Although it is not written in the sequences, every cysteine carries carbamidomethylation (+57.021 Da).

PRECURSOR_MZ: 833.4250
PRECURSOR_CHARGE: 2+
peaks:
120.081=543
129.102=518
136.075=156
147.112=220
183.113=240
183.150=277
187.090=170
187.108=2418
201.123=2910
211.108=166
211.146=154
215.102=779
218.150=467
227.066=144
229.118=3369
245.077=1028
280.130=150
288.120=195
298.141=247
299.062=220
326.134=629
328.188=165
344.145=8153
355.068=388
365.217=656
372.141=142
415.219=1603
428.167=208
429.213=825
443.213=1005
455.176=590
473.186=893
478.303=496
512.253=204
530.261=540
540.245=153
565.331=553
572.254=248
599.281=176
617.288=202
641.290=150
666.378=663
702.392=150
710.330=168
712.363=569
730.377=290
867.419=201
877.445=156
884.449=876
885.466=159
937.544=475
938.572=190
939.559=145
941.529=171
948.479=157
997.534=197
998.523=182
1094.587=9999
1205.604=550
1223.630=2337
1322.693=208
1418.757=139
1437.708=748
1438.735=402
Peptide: DDLVAQEILPFSYR
Assignment confidence: fair
Peak identities:
120.081  imm F
136.075  imm Y
183.150  internal LP-CO
201.123  internal DL-CO
211.146  internal LP
229.118  internal DL
326.134  b3-H2O
328.188  internal DLV
344.145  b3
415.219  a4
443.213  b4
867.419  b8-NH3
884.449  b8
997.534  b9
1094.587  b10
1223.630  y10
1322.693  y11
1418.757  y12-NH3

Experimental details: This sample is of Verticillium dahliae JR2 origin. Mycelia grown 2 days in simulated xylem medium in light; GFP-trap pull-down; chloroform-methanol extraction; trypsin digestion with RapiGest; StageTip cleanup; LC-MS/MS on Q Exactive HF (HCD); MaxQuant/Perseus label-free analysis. The protein sample was treated with trypsin for digestion. Acquisition was done on Q Exactive HF. Peaks come from MaxQuant's processed lists, in which most multiply charged fragments are given as 1+.